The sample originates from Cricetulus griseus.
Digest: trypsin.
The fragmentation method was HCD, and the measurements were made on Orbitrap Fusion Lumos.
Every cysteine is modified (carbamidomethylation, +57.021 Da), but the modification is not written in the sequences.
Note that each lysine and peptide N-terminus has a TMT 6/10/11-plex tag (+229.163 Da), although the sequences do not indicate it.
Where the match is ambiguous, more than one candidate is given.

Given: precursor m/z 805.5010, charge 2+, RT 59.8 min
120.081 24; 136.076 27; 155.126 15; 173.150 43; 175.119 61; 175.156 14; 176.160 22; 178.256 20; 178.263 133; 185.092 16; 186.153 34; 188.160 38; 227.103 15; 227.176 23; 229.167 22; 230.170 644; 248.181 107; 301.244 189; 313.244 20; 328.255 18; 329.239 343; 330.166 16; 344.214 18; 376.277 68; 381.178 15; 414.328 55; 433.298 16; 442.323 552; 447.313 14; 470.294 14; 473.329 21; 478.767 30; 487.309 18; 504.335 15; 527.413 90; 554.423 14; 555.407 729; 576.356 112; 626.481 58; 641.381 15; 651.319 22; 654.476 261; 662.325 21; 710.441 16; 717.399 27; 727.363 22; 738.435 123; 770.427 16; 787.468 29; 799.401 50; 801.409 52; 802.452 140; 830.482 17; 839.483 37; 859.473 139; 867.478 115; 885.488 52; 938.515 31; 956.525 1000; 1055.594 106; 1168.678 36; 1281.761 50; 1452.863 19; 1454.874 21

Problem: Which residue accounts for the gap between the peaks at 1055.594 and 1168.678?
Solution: Taking the difference yields 113.084, in agreement with leucine or isoleucine (L/I), residue mass 113.084.

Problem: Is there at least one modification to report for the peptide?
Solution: Negative.

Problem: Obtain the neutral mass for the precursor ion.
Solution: A neutral mass of 1608.987 Da follows from (m/z − 1.00728) × 2.

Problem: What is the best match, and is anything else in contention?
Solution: VLLVPGPEKEA (0.99)

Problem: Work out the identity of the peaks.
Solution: y3 +KEA = 576.36, y5 +PE = 802.45, y6 +G = 859.47, y7 +P = 956.53, y7^2+ = 478.77, y8 +V = 1055.59, y9 +L = 1168.68, y10 +L = 1281.76, y10^2+ = 641.38, b1 +V = 329.24, b2 +L = 442.32, b3 +L = 555.41, b4 +V = 654.48, y7-H2O = 938.52, a1 = 301.24, a2 = 414.33, a3 = 527.41, a4 = 626.48, internal PE = 227.10, internal LL = 227.18, internal PGPE = 381.18, internal EK = 487.31, internal PGPEK = 738.44, internal PGPEKE = 867.48, intact tag = 230.17

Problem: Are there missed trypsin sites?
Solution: The missed-cleavage count is 1, with no cut after K9.